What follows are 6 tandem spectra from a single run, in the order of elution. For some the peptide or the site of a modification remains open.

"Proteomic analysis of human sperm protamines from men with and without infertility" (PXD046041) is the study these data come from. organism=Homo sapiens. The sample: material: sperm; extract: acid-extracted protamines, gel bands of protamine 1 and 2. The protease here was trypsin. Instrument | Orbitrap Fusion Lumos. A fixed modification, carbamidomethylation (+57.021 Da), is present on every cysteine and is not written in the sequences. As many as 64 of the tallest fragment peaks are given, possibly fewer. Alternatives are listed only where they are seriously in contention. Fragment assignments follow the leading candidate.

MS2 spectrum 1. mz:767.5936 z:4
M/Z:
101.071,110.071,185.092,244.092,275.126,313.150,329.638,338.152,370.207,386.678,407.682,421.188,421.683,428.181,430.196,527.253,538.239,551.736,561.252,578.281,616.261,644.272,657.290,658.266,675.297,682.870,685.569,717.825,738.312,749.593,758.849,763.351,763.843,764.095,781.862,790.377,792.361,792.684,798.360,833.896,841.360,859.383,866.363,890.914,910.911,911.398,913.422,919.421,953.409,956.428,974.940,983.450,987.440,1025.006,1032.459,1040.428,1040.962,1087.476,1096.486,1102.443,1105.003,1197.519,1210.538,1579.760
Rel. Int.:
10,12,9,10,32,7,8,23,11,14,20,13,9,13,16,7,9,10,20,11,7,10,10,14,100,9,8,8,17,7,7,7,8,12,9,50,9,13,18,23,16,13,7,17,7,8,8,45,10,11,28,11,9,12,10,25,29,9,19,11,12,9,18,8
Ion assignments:
y5	578.281
y6	738.312
y7	866.363
y8	953.409
y9	1040.428
y11	1210.538
y15	1579.760
y15 2+	790.377
y15 3+	527.253
y16 2+	833.896
y17 2+	890.914
y18 2+	919.421
y19 2+	983.450
y20 2+	1040.962
y21 2+	1105.003
y23 3+	798.360
b2	275.126
b5	561.252
b6	675.297
b6 2+	338.152
b7 2+	386.678
b8	859.383
b8 2+	430.196
b9	987.440
b10 2+	551.736
b12 2+	644.272
y15-NH3 2+	781.862
y18-NH3 2+	910.911
y19-NH3 2+	974.940
y20-NH3 2+	1032.459
y21-NH3 2+	1096.486
b6-H2O	657.290
b6-NH3	658.266
b6-NH3 2+	329.638
b8-H2O	841.360
b8-H2O 2+	421.188
b8-NH3 2+	421.683
parent-NH3 4+	763.351
PS internal	185.092
QD internal	244.092
PSQ internal	313.150
PSGK internal	370.207
PSQD internal	428.181
immonium Q	101.071
immonium H	110.071
Top hit: HHGTQNPSQDQGNSPSGKGLSSQCSNTEK, 99%
Chemical formula: C120H191N43O50S | Explained intensity: 81% | Backbone bonds with an ion: 17 of 28 | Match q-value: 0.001 | Neutral mass: 3066.345 Da

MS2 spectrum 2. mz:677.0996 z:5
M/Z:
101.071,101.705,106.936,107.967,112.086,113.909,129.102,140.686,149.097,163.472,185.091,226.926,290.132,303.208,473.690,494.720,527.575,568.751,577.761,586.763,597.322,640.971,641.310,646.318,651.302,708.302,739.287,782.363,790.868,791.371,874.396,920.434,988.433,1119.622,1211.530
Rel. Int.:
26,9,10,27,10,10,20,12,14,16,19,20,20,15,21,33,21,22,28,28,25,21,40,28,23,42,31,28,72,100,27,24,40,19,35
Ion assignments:
y5 2+	290.132
y6	739.287
y10 2+	577.761
y11	1211.530
y15 2+	790.868
y15 3+	527.575
b9	874.396
b10	988.433
b10 2+	494.720
b12 2+	586.763
b14 2+	708.302
y1-H2O	129.102
y10-H2O 2+	568.751
y15-NH3 2+	782.363
PS internal	185.091
immonium Q	101.071
y15 2+ isotope	791.371
Top hit: GGQAHHGTQNPSQDQGNSPSGKGLSSQCSN(+0.98)TEK, 75% or GGQAHHGTQNPSQDQGNSPSGKGLSSQ(+0.98)CSNTEK, 5%
Localization is not certain.
Neutral mass: 3380.462 Da

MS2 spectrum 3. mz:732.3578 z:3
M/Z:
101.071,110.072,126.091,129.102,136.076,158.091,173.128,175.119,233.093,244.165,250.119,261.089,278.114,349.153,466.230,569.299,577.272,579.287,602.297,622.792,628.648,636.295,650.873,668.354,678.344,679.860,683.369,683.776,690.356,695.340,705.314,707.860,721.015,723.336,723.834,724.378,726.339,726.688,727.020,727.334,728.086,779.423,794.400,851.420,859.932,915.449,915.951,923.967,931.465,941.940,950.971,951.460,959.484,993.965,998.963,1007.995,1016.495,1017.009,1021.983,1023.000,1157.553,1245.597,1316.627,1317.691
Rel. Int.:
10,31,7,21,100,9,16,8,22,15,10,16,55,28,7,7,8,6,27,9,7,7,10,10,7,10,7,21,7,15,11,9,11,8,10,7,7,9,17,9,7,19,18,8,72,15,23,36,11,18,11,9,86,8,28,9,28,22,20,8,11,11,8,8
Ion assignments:
y2	244.165
y5	602.297
y11 2+	650.873
y14 2+	859.932
y15 2+	923.967
y16 2+	959.484
y17 2+	1016.495
b2	278.114
b3	349.153
y1-H2O	129.102
y14-NH3 2+	851.420
y15-NH3 2+	915.449
y16-NH3 2+	950.971
y17-NH3 2+	1007.995
b2-NH3	261.089
a2	250.119
parent-NH3 3+	726.688
immonium Q	101.071
immonium Y	136.076
parent-NH3 3+ isotope	727.020
y15-NH3 2+ isotope	915.951
Top hit: YNAQCQ(+0.98)ETIRVTKPCTPK, 70% or YNAQ(+0.98)CQETIRVTKPCTPK, 15%
Localization is not certain.
Neutral mass: 2194.052 Da

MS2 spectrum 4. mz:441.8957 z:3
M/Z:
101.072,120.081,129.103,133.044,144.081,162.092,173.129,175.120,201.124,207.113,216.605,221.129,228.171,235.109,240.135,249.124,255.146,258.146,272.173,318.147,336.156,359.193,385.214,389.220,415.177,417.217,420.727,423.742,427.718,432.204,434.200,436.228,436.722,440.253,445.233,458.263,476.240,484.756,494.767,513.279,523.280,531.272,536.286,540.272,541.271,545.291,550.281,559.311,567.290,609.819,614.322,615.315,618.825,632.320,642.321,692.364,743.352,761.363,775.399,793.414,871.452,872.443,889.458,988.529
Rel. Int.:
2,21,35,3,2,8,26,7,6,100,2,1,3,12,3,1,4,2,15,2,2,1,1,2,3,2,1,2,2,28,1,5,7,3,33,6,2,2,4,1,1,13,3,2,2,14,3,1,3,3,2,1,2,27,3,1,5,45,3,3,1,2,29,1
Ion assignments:
y1	175.120
y2	272.173
y3	432.204
y3 2+	216.605
y4	531.272
y5	632.320
y6	761.363
y7	889.458
y7 2+	445.233
y8	988.529
y8 2+	494.767
y9 2+	545.291
y10 2+	618.825
b2	235.109
b3	336.156
b6	692.364
b7	793.414
y2-NH3	255.146
y3-NH3	415.177
y6-H2O	743.352
y7-H2O	871.452
y7-NH3 2+	436.722
y9-H2O 2+	536.286
y10-H2O 2+	609.819
b3-H2O	318.147
b4-H2O	417.217
b7-H2O	775.399
a2	207.113
TV-CO internal	173.129
TV internal	201.124
FT-CO internal	221.129
VK internal	228.171
KE-H2O internal	240.135
FT internal	249.124
KE internal	258.146
KET internal	359.193
TVKE internal	458.263
immonium F	120.081
immonium C(cam)	133.044
Top hit: SFTVKETVCPR, 99%
Chemical formula: C57H94N16O18S | Explained intensity: 83% | Backbone bonds with an ion: 10 of 10 | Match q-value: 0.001 | Neutral mass: 1322.665 Da

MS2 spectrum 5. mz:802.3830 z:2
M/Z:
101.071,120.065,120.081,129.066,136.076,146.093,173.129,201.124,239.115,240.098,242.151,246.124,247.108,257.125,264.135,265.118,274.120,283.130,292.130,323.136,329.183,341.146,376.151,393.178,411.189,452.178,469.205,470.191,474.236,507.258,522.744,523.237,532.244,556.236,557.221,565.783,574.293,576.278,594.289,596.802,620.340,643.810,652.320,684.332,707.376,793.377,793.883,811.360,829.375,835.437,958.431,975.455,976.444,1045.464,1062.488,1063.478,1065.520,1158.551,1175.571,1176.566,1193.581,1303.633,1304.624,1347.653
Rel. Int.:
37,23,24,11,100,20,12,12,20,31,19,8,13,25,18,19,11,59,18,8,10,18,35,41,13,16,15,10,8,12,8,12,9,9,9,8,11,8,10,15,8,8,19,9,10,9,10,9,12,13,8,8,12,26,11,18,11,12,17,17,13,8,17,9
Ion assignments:
y1	120.065
y2	283.130
y3	411.189
y12	1347.653
b2	257.125
b11	1193.581
y2-H2O	265.118
y3-H2O	393.178
b2-H2O	239.115
b2-NH3	240.098
b3-NH3	341.146
b4-H2O	469.205
b4-NH3	470.191
b5-H2O	556.236
b5-NH3	557.221
b6-H2O	684.332
b8-NH3	829.375
b9-H2O	975.455
b9-NH3	976.444
b10-H2O	1062.488
b10-NH3	1063.478
b10-NH3 2+	532.244
b11-H2O	1175.571
b11-NH3	1176.566
b12-H2O	1303.633
b12-NH3	1304.624
b12-H2O 2+	652.320
a1	101.071
parent-H2O 2+	793.377
SI-CO internal	173.129
SI internal	201.124
IQ internal	242.151
QY-CO internal	264.135
QY internal	292.130
SIQ internal	329.183
immonium F	120.081
immonium Y	136.076
parent-H2O 2+ isotope	793.883
Top hit: QQTESKGSFSIQYT, 90%
Chemical formula: C69H106N18O26 | Explained intensity: 70% | Backbone bonds with an ion: 4 of 13 | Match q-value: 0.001 | Neutral mass: 1602.751 Da

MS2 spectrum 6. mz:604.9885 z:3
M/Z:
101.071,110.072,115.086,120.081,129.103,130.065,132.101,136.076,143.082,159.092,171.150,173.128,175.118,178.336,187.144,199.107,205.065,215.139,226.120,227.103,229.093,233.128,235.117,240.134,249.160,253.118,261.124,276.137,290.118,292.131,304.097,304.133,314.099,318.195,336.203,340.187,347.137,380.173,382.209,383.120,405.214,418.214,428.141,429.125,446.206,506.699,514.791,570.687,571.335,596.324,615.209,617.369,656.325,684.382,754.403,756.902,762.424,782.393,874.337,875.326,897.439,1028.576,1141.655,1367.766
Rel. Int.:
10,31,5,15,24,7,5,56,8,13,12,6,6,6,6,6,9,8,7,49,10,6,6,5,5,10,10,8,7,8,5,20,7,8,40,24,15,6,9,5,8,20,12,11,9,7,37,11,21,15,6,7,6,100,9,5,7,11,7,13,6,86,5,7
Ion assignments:
y1	175.118
y3	405.214
y5	617.369
y9	1028.576
y9 2+	514.791
y10	1141.655
y10 2+	571.335
y12	1367.766
y12 2+	684.382
y14 2+	762.424
b2	143.082
b3	290.118
b4	347.137
b5	446.206
b3-CH4SO	226.120
b5-CH4SO	382.209
a2	115.086
a5	418.214
M(+15.99)GV internal	304.133
PEI internal	340.187
Top hit: AAM(+15.99)GVPEIPGEKLVTER, 99%
Chemical formula: C78H133N21O26S | Explained intensity: 44% | Backbone bonds with an ion: 9 of 16 | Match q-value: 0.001 | Neutral mass: 1811.944 Da